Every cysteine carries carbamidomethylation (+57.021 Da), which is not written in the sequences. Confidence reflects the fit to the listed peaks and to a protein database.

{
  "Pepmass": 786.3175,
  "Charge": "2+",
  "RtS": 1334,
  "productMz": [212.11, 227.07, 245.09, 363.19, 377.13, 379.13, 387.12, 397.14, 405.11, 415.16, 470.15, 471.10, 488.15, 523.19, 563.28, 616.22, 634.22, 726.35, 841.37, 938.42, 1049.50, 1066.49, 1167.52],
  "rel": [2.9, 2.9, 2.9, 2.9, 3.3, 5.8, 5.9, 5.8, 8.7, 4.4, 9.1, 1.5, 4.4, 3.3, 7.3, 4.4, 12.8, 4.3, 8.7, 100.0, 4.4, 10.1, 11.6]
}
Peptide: EDCTQPDYEATSR [very strong]
Modified residues: only the fixed ones | Elemental formula: C62H94N18O28S | Calculated mass: 1570.6206 Da | Explained intensity: 77% | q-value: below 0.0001 | Taxon: Mus musculus
Peaks accounted for: b2-H2O 227.07, b3 405.11, b4-H2O 488.15, y5 563.28, b5-H2O 616.22, b5 634.22, y6 726.35, y7 841.37, y8 938.42, y9 1066.49, y10 1167.52

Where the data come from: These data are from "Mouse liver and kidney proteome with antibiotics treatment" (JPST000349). Sample organism: Mus musculus. Liver and kidney membrane fractions (crude and plasma membrane), digested and analysed on a TripleTOF 5600 in information-dependent acquisition mode. Digested with trypsin. The spectra were recorded on TripleTOF 5600.